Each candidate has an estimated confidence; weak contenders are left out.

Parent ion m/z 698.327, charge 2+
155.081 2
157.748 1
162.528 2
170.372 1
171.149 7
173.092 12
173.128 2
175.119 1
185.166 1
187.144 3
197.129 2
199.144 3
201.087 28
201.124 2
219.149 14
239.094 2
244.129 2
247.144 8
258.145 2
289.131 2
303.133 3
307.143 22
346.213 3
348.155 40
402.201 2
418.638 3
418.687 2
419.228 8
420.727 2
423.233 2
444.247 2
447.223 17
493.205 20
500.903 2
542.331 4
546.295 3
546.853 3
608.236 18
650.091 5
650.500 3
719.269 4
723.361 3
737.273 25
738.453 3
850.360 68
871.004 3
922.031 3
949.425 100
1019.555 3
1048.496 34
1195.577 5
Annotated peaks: 171.149 (internal VV-CO); 173.092 (a2); 199.144 (internal VV); 201.087 (b2); 219.149 (internal FV-CO); 247.144 (internal FV); 289.131 (y2-H2O); 307.143 (y2); 346.213 (internal FVV); 348.155 (b3); 419.228 (a4); 447.223 (b4); 493.205 (y4); 546.295 (b5); 608.236 (y5); 719.269 (y6-H2O); 737.273 (y6); 850.360 (y7); 949.425 (y8); 1048.496 (y9); 1195.577 (y10)
Suggested sequence: AEFVVIEDGEC(+57.02)K
Estimated probability: 0.99
Modified residues: carbamidomethylation on C11
Formula: C60H94N14O22S
Calculated mass: 1394.6388 Da
Matched intensity: 86%
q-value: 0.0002
Stretches of unproven order: A1-E2, G9-E10, C11-K12

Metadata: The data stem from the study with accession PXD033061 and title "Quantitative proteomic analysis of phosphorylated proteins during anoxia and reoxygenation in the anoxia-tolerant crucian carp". The sample comes from Carassius carassius. Sample conditions: material: brain; extract: phosphopeptides (TiO2 enrichment). For digestion, trypsin was used. These spectra were measured on Q Exactive.